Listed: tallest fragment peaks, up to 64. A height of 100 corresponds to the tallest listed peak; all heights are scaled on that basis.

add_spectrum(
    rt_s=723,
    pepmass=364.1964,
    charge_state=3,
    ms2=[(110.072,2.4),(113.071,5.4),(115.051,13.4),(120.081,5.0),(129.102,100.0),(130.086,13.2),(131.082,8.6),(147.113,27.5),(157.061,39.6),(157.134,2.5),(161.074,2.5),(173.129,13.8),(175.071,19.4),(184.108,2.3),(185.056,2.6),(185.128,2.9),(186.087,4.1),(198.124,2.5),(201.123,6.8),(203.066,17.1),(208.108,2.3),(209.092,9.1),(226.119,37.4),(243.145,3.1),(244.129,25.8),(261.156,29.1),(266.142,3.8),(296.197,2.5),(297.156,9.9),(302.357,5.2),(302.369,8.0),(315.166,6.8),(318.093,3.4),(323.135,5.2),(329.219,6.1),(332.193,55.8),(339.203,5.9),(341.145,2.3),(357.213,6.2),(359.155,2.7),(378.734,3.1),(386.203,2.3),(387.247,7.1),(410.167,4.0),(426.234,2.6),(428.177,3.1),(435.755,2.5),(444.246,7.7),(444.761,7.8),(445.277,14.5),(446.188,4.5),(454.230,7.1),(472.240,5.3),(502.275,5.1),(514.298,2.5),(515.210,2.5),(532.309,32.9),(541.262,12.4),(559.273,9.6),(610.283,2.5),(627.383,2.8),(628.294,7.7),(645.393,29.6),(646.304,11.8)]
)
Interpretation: SDDKLSIANK - 0.99
Chemical formula: C45H79N13O18
Calculated mass: 1089.5666 Da
Backbone bonds with an ion: 9 of 9
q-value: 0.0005
Measured neutral mass: 1089.567 Da
Stretches of unproven order: none
Peak assignments:
m/z 129.102: y1-H2O
m/z 130.086: y1-NH3
m/z 131.082: y2++
m/z 147.113: y1
m/z 157.134: internal-IA-CO
m/z 173.129: internal-LS-CO
m/z 175.071: a2
m/z 185.056: b2-H2O
m/z 185.128: internal-IA
m/z 186.087: internal-AN
m/z 201.123: internal-LS
m/z 203.066: b2
m/z 243.145: y2-H2O
m/z 244.129: y2-NH3
m/z 261.156: y2
m/z 315.166: y3-NH3
m/z 318.093: b3
m/z 329.219: internal-KLS
m/z 332.193: y3
m/z 357.213: internal-DKL
m/z 359.155: internal-DDK
m/z 378.734: y7-NH3++
m/z 386.203: internal-SIAN
m/z 387.247: y7++
m/z 428.177: b4-H2O
m/z 435.755: y8-H2O++
m/z 444.246: internal-DKLS
m/z 444.761: y8++
m/z 445.277: y4
m/z 446.188: b4
m/z 472.240: internal-DDKL
m/z 502.275: y9++
m/z 514.298: y5-H2O
m/z 532.309: y5
m/z 541.262: b5-H2O
m/z 559.273: b5
m/z 627.383: y6-H2O
m/z 628.294: b6-H2O
m/z 645.393: y6
m/z 646.304: b6

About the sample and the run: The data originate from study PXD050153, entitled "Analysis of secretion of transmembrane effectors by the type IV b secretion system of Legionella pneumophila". The analysed material came from Legionella pneumophila. Enzyme: trypsin. The peptide ions were fragmented by HCD; the mass spectrometer was Q Exactive.